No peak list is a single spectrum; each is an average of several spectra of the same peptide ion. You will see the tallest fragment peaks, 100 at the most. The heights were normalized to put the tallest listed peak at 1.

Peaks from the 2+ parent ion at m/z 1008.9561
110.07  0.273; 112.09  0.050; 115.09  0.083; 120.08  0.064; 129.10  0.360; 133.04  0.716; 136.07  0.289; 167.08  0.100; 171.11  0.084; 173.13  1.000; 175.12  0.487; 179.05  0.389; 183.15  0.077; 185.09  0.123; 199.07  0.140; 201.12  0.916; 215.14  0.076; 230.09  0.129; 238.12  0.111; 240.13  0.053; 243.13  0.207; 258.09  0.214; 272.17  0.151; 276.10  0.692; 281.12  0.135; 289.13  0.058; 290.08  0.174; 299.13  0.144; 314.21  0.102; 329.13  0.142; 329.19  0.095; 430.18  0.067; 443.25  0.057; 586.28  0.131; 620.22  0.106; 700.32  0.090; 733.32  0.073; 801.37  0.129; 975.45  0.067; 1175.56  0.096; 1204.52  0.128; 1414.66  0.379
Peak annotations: 175.12 [y1], 272.17 [y2], 329.19 [y3], 586.28 [y5], 801.37 [y7], 1204.52 [y11], 1414.66 [y13], 700.32 [b6], 112.09 [R-NH3 immonium], 133.04 [C(cam) immonium]
Candidates, best first:
1. NAC(cam)EKPIGSC(cam)VTNPC(cam)GPR (90%)
Mods: carbamidomethylation on C3, carbamidomethylation on C10 and carbamidomethylation on C15
Monoisotopic mass: 2015.8976 Da
Bonds covered: 8 of 17
From protein: Keratin, type I cuticular Ha3-II (KRT33B, Q14525)
Protein's organism: Homo sapiens
Order not shown by the fragments: N1-K5, G8-V11, T12-N13, P14-C15

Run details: The biological material was derived from Homo sapiens. Frag. method: HCD.